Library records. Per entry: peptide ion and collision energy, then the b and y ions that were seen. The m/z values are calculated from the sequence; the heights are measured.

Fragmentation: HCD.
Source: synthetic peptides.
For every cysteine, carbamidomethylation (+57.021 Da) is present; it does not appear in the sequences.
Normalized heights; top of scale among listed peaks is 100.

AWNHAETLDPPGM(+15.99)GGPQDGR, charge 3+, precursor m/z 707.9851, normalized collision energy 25
232.140	6	y2
258.124	1	b2
417.182	1	y8^2
462.222	2	b8^2
494.219	11	y10^2
509.226	1	b4
519.736	5	b9^2
542.746	100	y11^2
568.262	2	b10^2
572.279	3	y5
580.263	4	b5
600.259	3	y12^2
616.788	1	b11^2
629.300	2	y6
645.299	2	b12^2
686.322	10	y7
709.305	5	b6
810.353	4	b7
833.357	2	y8
890.378	5	y9
923.437	7	b8
987.431	12	y10
1038.464	46	b9
1084.484	4	y11
1135.517	2	b10

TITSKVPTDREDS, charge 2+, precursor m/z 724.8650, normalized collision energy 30
215.139	18	b2
316.187	8	b3
403.219	4	b4
506.221	8	y4
523.759	4	y9^2
531.314	9	b5
567.275	5	y10^2
617.799	27	y11^2
621.247	1	y5
630.382	29	b6
672.344	9	b12^2
674.341	3	y12^2
722.295	3	y6
819.348	100	y7
918.416	37	y8
1046.511	9	y9
1133.543	12	y10
1234.591	15	y11

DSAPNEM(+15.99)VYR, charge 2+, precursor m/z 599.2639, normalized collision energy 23
175.119	2	y1
203.066	3	b2
274.103	3	b3
338.182	3	y2
437.251	1	y3
462.716	100	y7^2
498.234	26	y8^2
584.286	2	y4
713.329	2	y5
827.372	3	y6
924.424	29	y7
995.461	2	y8